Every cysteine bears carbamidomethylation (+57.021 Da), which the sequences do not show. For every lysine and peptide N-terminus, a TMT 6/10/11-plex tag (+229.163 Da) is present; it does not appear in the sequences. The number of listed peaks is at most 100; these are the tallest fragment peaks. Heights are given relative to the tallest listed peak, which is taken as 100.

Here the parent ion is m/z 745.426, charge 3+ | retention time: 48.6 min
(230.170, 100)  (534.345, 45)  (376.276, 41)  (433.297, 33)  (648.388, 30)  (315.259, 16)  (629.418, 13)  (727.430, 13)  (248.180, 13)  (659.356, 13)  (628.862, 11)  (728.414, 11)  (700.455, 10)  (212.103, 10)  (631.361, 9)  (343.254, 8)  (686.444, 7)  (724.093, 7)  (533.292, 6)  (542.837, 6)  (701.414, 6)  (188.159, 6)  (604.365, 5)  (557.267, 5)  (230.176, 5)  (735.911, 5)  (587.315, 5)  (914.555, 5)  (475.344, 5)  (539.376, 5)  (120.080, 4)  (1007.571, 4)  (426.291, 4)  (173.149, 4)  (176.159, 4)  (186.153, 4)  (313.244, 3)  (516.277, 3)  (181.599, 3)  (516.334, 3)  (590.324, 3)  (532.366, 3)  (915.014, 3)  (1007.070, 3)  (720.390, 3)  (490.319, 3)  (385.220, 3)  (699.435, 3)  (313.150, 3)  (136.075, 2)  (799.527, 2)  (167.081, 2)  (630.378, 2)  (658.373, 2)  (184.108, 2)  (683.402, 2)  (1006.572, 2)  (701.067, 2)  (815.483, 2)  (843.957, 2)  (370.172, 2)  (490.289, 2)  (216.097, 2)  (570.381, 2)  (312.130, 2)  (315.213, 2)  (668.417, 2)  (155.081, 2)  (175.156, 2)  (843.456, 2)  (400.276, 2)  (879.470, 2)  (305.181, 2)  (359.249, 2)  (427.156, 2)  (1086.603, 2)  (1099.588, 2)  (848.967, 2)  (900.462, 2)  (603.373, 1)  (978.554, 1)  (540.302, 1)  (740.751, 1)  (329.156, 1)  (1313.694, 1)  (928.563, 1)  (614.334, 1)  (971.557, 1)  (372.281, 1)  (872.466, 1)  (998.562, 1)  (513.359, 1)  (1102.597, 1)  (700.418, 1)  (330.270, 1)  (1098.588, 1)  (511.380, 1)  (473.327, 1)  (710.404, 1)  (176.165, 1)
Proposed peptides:
1. IM(ox)LFIDGDRIDAPGVK (secure, 99%)
Modifications: oxidation on M2 | Elemental formula: C95[13C]8H170N22[15N]2O28S | Theoretical neutral mass: 2233.2546 Da | Share of listed intensity explained: 44% | Protein: Xaa-Pro aminopeptidase 1 (Xpnpep1, O54975) | Residues: 233-248 | Neutral mass: 2233.256 Da | Order not shown by the fragments: F4-D6, G7-D8
Ion assignments:
120.08 imm F
230.17 tag ion
315.21 y4++
315.26 a1
329.16 int(GDR)
343.25 b1
359.25 y1-NH3
376.28 y1
385.22 int(DRI)
426.29 b2-CH4SO
475.34 y2
490.29 b2
532.37 y3
539.38 b3-CH4SO
542.84 y8++
603.37 b3
628.86 y10++
629.42 y4
686.44 b4-CH4SO
700.46 y5
710.40 b10++
724.09 precursor-CH4SO+++
799.53 b5-CH4SO
815.48 y6
914.56 b6-CH4SO
928.56 y7
978.55 b6
1086.60 b8-CH4SO

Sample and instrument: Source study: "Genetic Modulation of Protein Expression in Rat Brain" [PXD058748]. The sample comes from Rattus norvegicus. Conditions of this sample: material: whole brain. The protein sample was treated with trypsin for digestion. Instrument used: Orbitrap Fusion. Fragmentation used: HCD.